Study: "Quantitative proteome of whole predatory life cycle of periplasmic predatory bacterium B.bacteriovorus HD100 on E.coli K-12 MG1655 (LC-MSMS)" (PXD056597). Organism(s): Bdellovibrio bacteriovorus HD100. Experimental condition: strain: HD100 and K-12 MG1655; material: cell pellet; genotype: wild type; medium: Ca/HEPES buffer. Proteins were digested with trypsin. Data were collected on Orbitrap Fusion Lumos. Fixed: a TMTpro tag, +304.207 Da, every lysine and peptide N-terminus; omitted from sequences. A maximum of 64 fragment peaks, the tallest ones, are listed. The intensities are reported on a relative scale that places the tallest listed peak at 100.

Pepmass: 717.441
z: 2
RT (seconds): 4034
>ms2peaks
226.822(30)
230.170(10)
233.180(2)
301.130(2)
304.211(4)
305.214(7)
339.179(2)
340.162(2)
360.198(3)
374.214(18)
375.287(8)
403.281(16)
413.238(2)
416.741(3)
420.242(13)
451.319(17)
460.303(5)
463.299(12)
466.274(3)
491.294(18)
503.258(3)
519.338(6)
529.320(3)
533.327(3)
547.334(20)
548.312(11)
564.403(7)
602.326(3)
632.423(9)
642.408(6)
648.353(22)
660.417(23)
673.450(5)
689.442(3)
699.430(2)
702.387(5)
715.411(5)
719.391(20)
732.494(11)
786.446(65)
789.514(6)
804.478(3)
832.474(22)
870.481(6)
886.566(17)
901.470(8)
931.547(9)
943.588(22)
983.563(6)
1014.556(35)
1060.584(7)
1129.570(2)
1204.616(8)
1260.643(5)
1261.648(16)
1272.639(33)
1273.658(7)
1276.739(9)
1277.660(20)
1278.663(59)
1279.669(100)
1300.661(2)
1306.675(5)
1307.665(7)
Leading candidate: WGPGPALK [0.99]
Mods: only the fixed ones | Molecular formula: C56[13C]14H110N12[15N]4O15 | Matched intensity: 17% | Bonds covered: 6 of 7 | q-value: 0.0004 | Protein: Thiamine ABC transporter (thiB, Q6MQ87)
Peak identities:
451.319 → y1
564.403 → y2
732.494 → y4
789.514 → y5
886.566 → y6
943.588 → y7
491.294 → b1
548.312 → b2
702.387 → b4
870.481 → b6
983.563 → b7
463.299 → a1
305.214 → tag ion
Another precursor seems to contribute: DIDALVEQAR, charge 2, m/z 717.40; its peaks: y3 374.214, y4 503.258, b2 533.327, y5 602.326, b3 648.353, y6 715.411, b4 719.391, y7 786.446, b5 832.474, y8 901.470, b6 931.547, y9 1014.556, b7 1060.584